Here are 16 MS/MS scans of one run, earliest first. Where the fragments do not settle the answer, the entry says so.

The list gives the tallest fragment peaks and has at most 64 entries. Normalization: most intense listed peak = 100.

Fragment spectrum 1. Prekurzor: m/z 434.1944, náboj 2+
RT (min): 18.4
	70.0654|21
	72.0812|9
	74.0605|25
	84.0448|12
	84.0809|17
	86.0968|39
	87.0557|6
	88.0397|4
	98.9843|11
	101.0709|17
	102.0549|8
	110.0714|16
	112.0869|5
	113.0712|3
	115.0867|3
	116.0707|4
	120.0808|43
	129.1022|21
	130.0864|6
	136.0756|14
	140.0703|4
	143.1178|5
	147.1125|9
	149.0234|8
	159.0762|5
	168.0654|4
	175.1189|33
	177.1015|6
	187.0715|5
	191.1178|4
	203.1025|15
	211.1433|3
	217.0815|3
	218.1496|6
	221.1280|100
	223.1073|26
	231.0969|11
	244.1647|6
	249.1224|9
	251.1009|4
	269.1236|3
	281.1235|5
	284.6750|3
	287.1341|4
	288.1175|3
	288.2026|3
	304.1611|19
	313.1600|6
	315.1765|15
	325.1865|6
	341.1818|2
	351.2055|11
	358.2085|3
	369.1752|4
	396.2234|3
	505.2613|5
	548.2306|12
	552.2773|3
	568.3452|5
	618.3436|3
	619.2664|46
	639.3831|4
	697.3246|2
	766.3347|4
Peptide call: TFADEER (99%)
Mods: none
Share of listed intensity explained: 46%
Measured neutral mass: 866.374 Da
Marked peaks: {"74.0605": "a1", "84.0448": "imm. E-H2O", "88.0397": "imm. D", "102.0549": "imm. E", "112.0869": "imm. R-NH3", "120.0808": "imm. F", "159.0762": "internal AD-CO", "175.1189": "y1", "187.0715": "internal AD", "221.1280": "a2", "249.1224": "b2", "287.1341": "y2-NH3", "304.1611": "y2", "548.2306": "y4", "619.2664": "y5", "766.3347": "y6"}

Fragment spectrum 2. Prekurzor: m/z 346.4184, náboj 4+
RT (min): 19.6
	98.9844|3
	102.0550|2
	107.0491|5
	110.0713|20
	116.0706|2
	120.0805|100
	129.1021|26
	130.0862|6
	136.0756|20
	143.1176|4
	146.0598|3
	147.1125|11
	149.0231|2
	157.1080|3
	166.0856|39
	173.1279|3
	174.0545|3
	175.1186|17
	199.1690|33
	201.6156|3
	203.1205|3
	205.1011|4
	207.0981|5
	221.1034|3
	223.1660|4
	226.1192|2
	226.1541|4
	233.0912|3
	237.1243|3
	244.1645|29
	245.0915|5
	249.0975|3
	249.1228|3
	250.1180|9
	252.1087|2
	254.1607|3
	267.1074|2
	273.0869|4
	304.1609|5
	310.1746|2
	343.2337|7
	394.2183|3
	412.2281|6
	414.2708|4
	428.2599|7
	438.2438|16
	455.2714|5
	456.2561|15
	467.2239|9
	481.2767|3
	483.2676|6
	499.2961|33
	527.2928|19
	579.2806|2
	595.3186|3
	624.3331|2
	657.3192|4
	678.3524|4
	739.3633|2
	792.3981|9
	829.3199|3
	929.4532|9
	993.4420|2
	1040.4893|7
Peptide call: IFEHNM[+15.9949]KYER (99%)
Mods: oxidation on M6
Share of listed intensity explained: 35%
Protein match: Putative heat shock protein 70 (Hsp70)-interacting protein (G4VJJ1)
Measured neutral mass: 1381.644 Da
Marked peaks: {"102.0550": "imm. E", "110.0713": "imm. H", "120.0805": "imm. F", "136.0756": "imm. Y", "157.1080": "y1-H2O", "175.1186": "y1", "304.1609": "y2", "467.2239": "y3", "595.3186": "y4", "678.3524": "y5-CH4SO", "792.3981": "y6-CH4SO", "929.4532": "y7-CH4SO"}

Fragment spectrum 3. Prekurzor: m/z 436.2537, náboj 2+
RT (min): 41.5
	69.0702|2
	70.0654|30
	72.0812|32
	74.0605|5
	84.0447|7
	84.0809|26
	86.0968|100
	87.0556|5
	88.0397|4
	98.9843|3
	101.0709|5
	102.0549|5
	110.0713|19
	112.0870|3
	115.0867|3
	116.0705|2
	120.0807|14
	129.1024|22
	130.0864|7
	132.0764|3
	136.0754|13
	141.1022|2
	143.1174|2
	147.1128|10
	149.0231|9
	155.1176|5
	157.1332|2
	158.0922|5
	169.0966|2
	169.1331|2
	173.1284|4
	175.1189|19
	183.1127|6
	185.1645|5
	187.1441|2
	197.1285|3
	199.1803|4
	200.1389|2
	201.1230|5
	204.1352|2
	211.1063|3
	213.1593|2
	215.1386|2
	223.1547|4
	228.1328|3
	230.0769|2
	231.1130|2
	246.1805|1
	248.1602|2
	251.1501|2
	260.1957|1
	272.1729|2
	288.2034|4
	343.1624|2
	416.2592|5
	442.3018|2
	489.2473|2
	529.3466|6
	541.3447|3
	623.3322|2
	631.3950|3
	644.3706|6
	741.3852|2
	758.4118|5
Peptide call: LNDIQLR (99%)
Mods: none
Share of listed intensity explained: 40%
Protein match: Putative transmembrane transport protein (G4V9Y3)
Measured neutral mass: 870.493 Da
Marked peaks: {"84.0447": "imm. Q-NH3", "86.0968": "imm. L/I", "87.0556": "imm. N", "88.0397": "imm. D", "101.0709": "imm. Q", "112.0870": "imm. R-NH3", "158.0922": "y1-NH3", "175.1189": "y1", "200.1389": "a2", "211.1063": "b2-NH3", "228.1328": "b2", "288.2034": "y2", "343.1624": "b3", "416.2592": "y3", "529.3466": "y4", "644.3706": "y5", "741.3852": "y6-NH3", "758.4118": "y6"}

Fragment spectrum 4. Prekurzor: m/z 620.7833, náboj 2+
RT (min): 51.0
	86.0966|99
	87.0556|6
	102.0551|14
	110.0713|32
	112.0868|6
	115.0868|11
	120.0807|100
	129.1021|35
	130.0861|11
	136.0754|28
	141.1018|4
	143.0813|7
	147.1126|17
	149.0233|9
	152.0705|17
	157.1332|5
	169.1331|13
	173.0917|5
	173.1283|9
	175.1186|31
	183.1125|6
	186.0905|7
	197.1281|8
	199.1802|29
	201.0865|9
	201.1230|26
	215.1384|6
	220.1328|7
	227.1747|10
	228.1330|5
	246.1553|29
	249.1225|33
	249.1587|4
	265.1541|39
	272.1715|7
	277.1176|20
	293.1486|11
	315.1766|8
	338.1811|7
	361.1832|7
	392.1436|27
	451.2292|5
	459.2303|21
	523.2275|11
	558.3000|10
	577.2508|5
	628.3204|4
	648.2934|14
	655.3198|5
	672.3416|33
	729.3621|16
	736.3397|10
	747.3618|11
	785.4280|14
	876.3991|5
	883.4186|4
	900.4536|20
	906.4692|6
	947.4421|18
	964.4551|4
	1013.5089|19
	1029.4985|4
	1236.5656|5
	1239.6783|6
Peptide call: FEDINVSNM[+15.9949]R (99%)
Mods: oxidation on M9
Share of listed intensity explained: 46%
Measured neutral mass: 1239.552 Da
Marked peaks: {"86.0966": "imm. L/I", "87.0556": "imm. N", "102.0551": "imm. E", "112.0868": "imm. R-NH3", "120.0807": "imm. F", "175.1186": "y1", "249.1225": "a2", "277.1176": "b2", "392.1436": "b3", "459.2303": "y4-CH4SO", "523.2275": "y4", "558.3000": "y5-CH4SO", "672.3416": "y6-CH4SO", "736.3397": "y6", "785.4280": "y7-CH4SO", "900.4536": "y8-CH4SO", "964.4551": "y8", "1029.4985": "y9-CH4SO"}

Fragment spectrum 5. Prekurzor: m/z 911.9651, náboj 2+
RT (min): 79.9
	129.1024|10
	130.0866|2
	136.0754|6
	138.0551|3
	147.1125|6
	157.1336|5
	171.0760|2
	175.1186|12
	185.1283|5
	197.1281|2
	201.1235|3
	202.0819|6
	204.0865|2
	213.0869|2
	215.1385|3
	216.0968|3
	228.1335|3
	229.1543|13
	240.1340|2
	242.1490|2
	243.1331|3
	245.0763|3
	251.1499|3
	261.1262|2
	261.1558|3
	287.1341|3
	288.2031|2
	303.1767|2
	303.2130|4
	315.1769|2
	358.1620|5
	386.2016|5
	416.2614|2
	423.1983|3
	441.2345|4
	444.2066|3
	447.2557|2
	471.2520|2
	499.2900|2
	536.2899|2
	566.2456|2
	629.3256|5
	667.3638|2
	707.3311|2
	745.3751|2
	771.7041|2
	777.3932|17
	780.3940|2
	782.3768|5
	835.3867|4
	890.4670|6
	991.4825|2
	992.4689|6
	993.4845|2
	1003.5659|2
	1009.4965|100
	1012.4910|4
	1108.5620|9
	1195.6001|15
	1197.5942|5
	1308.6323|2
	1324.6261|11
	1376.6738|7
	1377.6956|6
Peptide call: AISNLESVPGGMNHLQR (99%)
Mods: none
Share of listed intensity explained: 55%
Protein match: Ubiquilin 1,2, putative (G4M0X2)
Measured neutral mass: 1821.916 Da
Marked peaks: {"157.1336": "a2", "175.1186": "y1", "185.1283": "b2", "197.1281": "internal VP", "201.1235": "internal IS", "202.0819": "internal SN", "215.1385": "internal LE-CO", "228.1335": "internal NL", "242.1490": "internal LQ", "243.1331": "internal LE", "251.1499": "internal HL", "303.1767": "y2", "386.2016": "b4", "416.2614": "y3", "444.2066": "internal SNLE", "499.2900": "b5", "536.2899": "y4-NH3", "667.3638": "y5", "992.4689": "y9-NH3", "1009.4965": "y9", "1108.5620": "y10", "1195.6001": "y11", "1324.6261": "y12"}

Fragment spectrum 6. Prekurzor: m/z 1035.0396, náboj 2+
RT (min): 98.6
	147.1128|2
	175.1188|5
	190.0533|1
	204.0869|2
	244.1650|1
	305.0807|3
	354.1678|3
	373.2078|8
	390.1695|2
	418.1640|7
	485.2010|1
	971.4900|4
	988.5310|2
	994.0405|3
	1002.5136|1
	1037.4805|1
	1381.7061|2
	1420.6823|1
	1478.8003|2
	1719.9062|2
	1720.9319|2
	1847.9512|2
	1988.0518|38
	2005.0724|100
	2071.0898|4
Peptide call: RPWSPHLQVYSSPLVM[+15.9949]R (60%); else KLC[+57.0215]LPNHNSQSIRTGSTR (15%)
Measured neutral mass: 2068.065 Da
Marked peaks, taking the likeliest candidate: {"175.1188": "y1", "1002.5136": "b8"}

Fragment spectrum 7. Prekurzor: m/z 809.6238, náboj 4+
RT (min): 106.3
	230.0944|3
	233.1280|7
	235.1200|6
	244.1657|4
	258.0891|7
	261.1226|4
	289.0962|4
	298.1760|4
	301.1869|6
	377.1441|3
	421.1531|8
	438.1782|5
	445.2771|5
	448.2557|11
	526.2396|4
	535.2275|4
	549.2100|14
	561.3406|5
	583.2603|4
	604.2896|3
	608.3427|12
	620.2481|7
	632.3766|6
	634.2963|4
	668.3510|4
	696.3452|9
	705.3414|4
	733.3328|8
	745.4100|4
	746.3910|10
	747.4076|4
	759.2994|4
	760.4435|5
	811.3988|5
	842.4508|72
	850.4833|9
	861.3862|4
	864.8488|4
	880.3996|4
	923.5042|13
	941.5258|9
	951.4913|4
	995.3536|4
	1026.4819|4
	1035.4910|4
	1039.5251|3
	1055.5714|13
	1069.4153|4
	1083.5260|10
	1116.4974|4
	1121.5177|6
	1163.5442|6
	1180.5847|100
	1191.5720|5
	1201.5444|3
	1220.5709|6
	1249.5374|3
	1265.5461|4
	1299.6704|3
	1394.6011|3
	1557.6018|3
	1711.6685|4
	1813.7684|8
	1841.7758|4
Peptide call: TLTAGSHC[+57.0215]EHDGKPYC[+57.0215]QIPC[+57.0215]YQALFGPK (90%)
Mods: carbamidomethylation on C8, carbamidomethylation on C16 and carbamidomethylation on C20
Share of listed intensity explained: 41%
Measured neutral mass: 3234.466 Da
Marked peaks: {"244.1657": "y2", "298.1760": "b3-H2O", "301.1869": "y3", "421.1531": "internal PYC[+57.0215]", "448.2557": "y4", "549.2100": "internal PYC[+57.0215]Q", "561.3406": "y5", "620.2481": "internal PC[+57.0215]YQA", "632.3766": "y6", "733.3328": "internal PC[+57.0215]YQAL", "760.4435": "y7", "923.5042": "y8", "1083.5260": "y9", "1163.5442": "y10-NH3", "1180.5847": "y10", "1394.6011": "b13"}
Further peaks fit a co-eluting peptide: GDFGWNVPHYQGIK [z=2] - b4 377.1441, y4 445.2771, y5 608.3427, y7 842.4508, y8 941.5258

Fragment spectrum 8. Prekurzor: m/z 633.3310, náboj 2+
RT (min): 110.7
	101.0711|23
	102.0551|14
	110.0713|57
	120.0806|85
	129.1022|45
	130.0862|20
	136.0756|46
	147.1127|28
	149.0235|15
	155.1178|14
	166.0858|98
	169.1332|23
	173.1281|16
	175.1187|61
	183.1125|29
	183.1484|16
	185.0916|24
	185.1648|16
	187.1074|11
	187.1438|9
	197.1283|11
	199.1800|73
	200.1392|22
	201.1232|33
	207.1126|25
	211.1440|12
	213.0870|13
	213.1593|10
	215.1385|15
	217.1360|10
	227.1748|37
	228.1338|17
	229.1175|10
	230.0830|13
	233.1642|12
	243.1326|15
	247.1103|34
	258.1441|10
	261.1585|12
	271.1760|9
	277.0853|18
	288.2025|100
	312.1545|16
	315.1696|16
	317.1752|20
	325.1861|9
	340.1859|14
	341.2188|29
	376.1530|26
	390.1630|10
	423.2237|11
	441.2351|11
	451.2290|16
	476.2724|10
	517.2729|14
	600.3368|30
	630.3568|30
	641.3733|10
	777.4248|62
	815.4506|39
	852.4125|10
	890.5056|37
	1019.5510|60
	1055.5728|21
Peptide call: VM[+15.9949]ELFINDLR (99%)
Mods: oxidation on M2
Share of listed intensity explained: 35%
Measured neutral mass: 1264.647 Da
Marked peaks: {"102.0551": "imm. E", "120.0806": "imm. F", "175.1187": "y1", "183.1125": "b2-CH4SO", "247.1103": "b2", "271.1760": "y2-NH3", "288.2025": "y2", "312.1545": "b3-CH4SO", "376.1530": "b3", "517.2729": "y4", "630.3568": "y5", "777.4248": "y6", "890.5056": "y7", "1019.5510": "y8"}

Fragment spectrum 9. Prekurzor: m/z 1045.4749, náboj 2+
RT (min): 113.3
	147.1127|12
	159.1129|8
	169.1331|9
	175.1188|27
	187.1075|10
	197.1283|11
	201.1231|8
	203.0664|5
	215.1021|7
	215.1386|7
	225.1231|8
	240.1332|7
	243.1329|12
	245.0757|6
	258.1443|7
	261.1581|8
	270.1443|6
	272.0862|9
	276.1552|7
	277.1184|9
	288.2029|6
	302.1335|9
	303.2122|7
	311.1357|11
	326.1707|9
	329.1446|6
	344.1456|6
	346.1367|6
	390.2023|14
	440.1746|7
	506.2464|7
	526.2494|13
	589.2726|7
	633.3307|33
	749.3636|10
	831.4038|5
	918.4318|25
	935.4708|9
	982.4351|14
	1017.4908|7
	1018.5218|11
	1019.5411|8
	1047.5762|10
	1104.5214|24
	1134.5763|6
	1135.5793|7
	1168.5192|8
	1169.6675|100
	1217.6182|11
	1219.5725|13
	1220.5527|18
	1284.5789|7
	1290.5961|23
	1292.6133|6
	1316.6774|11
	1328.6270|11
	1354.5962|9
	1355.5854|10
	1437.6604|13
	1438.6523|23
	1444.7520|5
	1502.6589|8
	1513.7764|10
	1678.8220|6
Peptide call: SVDSSLFADSVSM[+15.9949]DSSGNLR (90%)
Mods: oxidation on M13
Share of listed intensity explained: 30%
Measured neutral mass: 2088.935 Da
Marked peaks: {"159.1129": "a2", "175.1188": "y1", "187.1075": "b2", "288.2029": "y2", "302.1335": "b3", "589.2726": "b6", "633.3307": "y6", "918.4318": "y9-CH4SO", "982.4351": "y9", "1017.4908": "y10-CH4SO", "1104.5214": "y11-CH4SO", "1168.5192": "y11", "1290.5961": "y13-CH4SO", "1354.5962": "y13", "1437.6604": "y14-CH4SO"}

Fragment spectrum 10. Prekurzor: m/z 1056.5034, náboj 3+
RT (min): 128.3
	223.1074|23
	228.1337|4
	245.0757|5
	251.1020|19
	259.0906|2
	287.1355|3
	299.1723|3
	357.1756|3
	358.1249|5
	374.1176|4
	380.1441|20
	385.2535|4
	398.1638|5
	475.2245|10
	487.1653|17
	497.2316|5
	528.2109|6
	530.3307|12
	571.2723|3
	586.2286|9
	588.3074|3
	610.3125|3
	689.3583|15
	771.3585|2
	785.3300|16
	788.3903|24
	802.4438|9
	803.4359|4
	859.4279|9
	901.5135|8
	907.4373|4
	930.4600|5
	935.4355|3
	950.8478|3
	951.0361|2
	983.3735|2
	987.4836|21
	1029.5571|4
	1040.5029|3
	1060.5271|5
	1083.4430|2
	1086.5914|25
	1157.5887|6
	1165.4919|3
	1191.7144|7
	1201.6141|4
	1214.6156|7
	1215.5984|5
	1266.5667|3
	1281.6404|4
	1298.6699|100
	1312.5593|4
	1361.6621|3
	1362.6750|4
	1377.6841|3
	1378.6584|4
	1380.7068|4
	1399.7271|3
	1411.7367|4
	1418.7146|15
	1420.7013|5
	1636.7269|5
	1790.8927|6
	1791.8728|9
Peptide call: LNEAEKEFQSM[+15.9949]QNAIGFGVAGAAPGSGLSDR (90%)
Mods: oxidation on M11
Share of listed intensity explained: 20%
Measured neutral mass: 3166.488 Da
Marked peaks: {"228.1337": "b2", "357.1756": "b3", "771.3585": "y8-NH3", "788.3903": "y8", "859.4279": "y9", "930.4600": "y10", "987.4836": "y11", "1040.5029": "y12-H2O", "1157.5887": "y13", "1214.6156": "y14", "1361.6621": "y15", "1362.6750": "y15 iso1", "1418.7146": "y16", "1636.7269": "b14"}

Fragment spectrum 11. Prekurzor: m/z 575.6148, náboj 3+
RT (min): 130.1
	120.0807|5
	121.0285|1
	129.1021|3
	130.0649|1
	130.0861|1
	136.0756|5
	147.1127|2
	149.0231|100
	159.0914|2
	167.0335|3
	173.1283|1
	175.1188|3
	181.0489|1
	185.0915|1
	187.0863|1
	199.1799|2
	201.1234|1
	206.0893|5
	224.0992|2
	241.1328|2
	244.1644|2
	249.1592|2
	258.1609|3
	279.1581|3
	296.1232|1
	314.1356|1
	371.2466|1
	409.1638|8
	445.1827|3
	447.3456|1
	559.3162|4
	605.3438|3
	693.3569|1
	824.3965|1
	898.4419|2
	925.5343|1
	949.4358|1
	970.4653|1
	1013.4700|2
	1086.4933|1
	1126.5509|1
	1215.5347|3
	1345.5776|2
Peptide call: WVPSEIDFADRFDK (90%)
Mods: none
Share of listed intensity explained: 12%
Measured neutral mass: 1723.823 Da
Marked peaks: {"120.0807": "imm. F", "129.1021": "y1-H2O", "130.0861": "y1-NH3", "147.1127": "y1", "159.0914": "imm. W", "258.1609": "a2", "898.4419": "y7", "1013.4700": "y8", "1126.5509": "y9"}

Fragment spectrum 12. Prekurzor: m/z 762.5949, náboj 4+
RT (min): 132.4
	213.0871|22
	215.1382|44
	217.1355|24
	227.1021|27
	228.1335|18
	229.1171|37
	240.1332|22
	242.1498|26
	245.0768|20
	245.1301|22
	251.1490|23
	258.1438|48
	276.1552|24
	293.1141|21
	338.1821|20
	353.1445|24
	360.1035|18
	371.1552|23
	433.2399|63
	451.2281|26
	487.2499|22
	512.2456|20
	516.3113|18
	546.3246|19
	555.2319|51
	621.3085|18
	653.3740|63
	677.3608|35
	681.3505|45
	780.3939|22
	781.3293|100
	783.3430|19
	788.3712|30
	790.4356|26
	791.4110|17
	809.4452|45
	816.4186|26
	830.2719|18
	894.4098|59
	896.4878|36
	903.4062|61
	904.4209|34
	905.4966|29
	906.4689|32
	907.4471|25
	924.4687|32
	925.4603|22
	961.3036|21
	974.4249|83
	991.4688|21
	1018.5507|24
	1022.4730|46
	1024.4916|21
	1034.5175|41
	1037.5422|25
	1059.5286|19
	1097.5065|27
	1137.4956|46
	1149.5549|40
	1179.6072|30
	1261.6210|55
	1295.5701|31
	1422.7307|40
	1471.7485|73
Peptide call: NADMHEDM[+15.9949]QETAVHTAAAALDKYEIEK (65%); else NADM[+15.9949]HEDMQETAVHTAAAALDKYEIEK (25%)
Protein match: Probable dynein light chain (Q94748)
Measured neutral mass: 3046.350 Da
Marked peaks, taking the likeliest candidate: {"258.1438": "y2-H2O", "276.1552": "y2", "681.3505": "y5", "780.3939": "y14^2", "809.4452": "y6", "906.4689": "y7-H2O", "907.4471": "y7-NH3", "924.4687": "y7", "1037.5422": "y8", "1179.6072": "y10", "1422.7307": "y13"}
Further peaks fit a co-eluting peptide: SLHGC[+57.0215]PELQLDEDLMISAQK [z=3] - b3 338.1821, y4 433.2399, y5 546.3246, b5 555.2319, y6 677.3608, b7 781.3293, b8 894.4098, b9 1022.4730, y9 1034.5175

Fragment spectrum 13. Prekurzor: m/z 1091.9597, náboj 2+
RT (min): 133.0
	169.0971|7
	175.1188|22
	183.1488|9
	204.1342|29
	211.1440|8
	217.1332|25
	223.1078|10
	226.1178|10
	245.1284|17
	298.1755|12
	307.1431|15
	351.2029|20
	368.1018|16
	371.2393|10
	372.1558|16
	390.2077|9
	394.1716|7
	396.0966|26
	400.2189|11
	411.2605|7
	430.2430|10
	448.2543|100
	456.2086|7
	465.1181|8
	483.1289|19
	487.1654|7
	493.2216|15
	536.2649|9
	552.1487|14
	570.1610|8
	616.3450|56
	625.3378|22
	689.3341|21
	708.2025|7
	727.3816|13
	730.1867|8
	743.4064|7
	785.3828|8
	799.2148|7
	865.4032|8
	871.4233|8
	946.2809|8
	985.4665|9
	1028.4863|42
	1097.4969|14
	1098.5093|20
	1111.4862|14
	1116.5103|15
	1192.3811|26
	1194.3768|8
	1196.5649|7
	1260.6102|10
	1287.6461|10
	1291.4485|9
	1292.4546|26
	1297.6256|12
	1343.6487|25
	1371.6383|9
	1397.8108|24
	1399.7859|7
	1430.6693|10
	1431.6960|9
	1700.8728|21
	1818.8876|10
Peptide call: SYGNNGC[+57.0215]SGGLMNSAFEYVR (90%)
Mods: carbamidomethylation on C7
Share of listed intensity explained: 12%
Protein match: Cathepsin L3 (CL3, B4XC67)
Measured neutral mass: 2181.905 Da
Marked peaks: {"175.1188": "y1", "223.1078": "a2", "871.4233": "y7", "985.4665": "y8", "1098.5093": "y9-H2O", "1116.5103": "y9", "1343.6487": "y12", "1430.6693": "y13"}

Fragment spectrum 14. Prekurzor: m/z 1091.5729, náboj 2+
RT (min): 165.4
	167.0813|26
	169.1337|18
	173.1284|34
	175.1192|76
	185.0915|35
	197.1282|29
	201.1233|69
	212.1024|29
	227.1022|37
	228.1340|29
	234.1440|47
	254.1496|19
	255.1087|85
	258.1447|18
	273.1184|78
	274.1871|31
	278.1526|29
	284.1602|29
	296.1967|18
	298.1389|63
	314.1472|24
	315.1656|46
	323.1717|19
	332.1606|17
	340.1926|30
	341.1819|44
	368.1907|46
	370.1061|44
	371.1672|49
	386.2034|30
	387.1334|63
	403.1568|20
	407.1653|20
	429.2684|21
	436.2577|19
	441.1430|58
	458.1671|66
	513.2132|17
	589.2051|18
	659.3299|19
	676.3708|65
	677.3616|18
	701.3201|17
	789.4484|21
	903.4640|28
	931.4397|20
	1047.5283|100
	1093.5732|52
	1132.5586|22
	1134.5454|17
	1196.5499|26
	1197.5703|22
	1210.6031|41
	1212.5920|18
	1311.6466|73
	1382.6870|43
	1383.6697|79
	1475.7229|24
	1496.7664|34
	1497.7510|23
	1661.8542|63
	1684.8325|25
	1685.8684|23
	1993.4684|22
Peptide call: ANSLLSTLATYGSNLNQTVSK (90%)
Mods: none
Share of listed intensity explained: 30%
Measured neutral mass: 2181.131 Da
Marked peaks: {"234.1440": "y2", "255.1087": "b3-H2O", "273.1184": "b3", "315.1656": "internal NSL", "368.1907": "b4-H2O", "386.2034": "b4", "659.3299": "y6-NH3", "676.3708": "y6", "789.4484": "y7", "1047.5283": "y10", "1210.6031": "y11", "1311.6466": "y12", "1382.6870": "y13"}

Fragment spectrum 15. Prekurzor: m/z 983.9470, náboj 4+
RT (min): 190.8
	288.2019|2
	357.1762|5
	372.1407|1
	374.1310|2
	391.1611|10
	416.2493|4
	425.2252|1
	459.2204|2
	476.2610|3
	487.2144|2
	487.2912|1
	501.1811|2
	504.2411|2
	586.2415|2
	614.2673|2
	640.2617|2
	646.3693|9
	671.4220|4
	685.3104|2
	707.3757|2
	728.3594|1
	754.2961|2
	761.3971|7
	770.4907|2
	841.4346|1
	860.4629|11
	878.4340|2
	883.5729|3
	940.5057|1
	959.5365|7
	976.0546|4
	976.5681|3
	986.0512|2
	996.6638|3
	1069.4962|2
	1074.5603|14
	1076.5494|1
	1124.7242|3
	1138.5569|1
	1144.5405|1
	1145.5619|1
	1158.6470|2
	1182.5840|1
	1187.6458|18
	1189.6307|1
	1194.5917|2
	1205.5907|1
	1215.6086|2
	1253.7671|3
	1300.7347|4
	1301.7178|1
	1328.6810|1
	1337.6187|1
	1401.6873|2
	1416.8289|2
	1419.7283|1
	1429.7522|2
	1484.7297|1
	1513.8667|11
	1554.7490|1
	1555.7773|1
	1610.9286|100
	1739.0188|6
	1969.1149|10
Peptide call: VEQFC[+57.0215]ITSPHDNLSWEMFDHMISNAEAFHQALK (60%)
Measured neutral mass: 3931.759 Da
Marked peaks: {"357.1762": "b3", "487.2144": "b4-NH3", "504.2411": "b4", "1215.6086": "y11", "1328.6810": "y12"}

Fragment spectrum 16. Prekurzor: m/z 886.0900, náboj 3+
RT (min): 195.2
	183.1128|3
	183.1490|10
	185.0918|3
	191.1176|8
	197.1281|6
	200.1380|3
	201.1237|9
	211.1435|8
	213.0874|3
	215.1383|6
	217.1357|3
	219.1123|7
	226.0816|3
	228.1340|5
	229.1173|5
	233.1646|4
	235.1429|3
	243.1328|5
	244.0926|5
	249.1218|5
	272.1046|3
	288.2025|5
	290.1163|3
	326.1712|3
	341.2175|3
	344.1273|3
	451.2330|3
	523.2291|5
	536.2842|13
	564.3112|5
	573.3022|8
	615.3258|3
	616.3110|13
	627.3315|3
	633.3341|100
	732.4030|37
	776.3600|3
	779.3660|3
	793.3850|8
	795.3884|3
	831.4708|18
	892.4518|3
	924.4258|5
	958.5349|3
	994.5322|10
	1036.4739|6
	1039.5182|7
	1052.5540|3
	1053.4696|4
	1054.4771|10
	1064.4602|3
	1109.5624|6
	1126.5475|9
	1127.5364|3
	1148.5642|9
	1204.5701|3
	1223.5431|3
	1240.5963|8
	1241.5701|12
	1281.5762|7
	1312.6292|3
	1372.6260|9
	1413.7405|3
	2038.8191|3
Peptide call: AFYPLLSTDM[+15.9949]FNMDYVVPPTYR (85%); else AFYPLLSTDMFNM[+15.9949]DYVVPPTYR (5%)
Mods: oxidation on M10
Share of listed intensity explained: 55%
Measured neutral mass: 2655.248 Da
Marked peaks, taking the likeliest candidate: {"183.1128": "internal LS-H2O", "183.1490": "internal PL-CO", "191.1176": "a2", "197.1281": "internal VP", "201.1237": "internal LS", "211.1435": "internal PL", "219.1123": "b2", "536.2842": "y4", "615.3258": "y5-H2O", "616.3110": "y5-NH3", "627.3315": "internal PLLSTD", "633.3341": "y5", "732.4030": "y6", "831.4708": "y7", "994.5322": "y8", "1109.5624": "y9", "1240.5963": "y10"}

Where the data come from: Taxonomy: Schistosoma mansoni. Recorded for this sample: material: male posterior third (back end); time: adult, 45 days after mouse infection; sex: male. Peptides were produced with trypsin as the protease.